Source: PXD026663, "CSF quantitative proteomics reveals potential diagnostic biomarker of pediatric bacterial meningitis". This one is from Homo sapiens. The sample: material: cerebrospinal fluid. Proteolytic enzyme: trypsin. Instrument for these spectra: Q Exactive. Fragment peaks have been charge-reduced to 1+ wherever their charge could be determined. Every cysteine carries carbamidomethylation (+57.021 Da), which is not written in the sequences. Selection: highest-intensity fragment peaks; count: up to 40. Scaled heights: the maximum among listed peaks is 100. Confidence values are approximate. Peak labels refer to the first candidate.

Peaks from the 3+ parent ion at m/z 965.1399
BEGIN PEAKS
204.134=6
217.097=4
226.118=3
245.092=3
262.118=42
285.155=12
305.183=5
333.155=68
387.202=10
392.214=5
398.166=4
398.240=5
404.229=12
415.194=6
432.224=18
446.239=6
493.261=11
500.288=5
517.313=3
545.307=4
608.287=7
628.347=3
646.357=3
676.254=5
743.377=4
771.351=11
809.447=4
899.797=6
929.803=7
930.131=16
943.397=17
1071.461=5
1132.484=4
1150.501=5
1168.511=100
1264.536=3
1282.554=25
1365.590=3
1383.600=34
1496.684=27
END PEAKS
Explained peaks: no ion series assigned
Rank 1: no confident match